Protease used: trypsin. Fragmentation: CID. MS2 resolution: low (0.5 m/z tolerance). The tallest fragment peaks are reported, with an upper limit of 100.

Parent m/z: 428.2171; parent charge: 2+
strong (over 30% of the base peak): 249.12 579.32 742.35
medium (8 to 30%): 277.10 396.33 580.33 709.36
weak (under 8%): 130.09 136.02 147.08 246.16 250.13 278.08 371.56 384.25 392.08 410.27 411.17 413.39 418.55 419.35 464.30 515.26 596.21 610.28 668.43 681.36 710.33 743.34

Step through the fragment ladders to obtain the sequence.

For the precursor at m/z 428.2171 in charge state 2+, the neutral mass is 854.420 Da.

y ions, from the C-terminus, starting at water plus a proton (19.018):
y1 147.08: +128.06 = K/Q
y2 246.16: +99.08 = V
y4 464.30: +218.14 = tentatively A + F, or A + M(+15.99), or C + D, or M + S, order unknown
y5 579.32: +115.02 = D
y6 742.35: +163.03 = Y
Mass difference, last y ion to MH+: 113.08 = L/I

For the b series, read from the N-terminus and start from a proton (1.007):
b2 277.10: +276.09 = tentatively E + F, or E + M(+15.99), or L/I + Y, order unknown
b3 392.08: +114.98 = D
b5 610.28: +218.20 = tentatively A + F, or A + M(+15.99), or C + D, or M + S, order unknown
b6 709.36: +99.08 = V
What remains between the final b ion and the whole peptide (MH+, less water)? 128.06 = K/Q

Reading, N- to C-terminus: LYD<gap 218.20>V(K/Q) (unresolved stretches are given as masses). I and L are not distinguished.

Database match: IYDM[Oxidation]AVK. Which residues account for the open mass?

M[Oxidation]A weighs 218.073, for the gap of 218.20.
Whole peptide: calculated 854.421 Da, measured 854.420.

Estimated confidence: near certain, 99%
Assigned peaks:
Imm-Y	136.02
y(1)	147.08
y(2)	246.16
a(2)	249.12
b(2)	277.10
b(3)	392.08
parent-H2O++	419.35
y(4)	464.30
y(5)	579.32
y(5) isotope	580.33
b(5)	610.28
b(6)	709.36
b(6) isotope	710.33
y(6)	742.35
y(6) isotope	743.34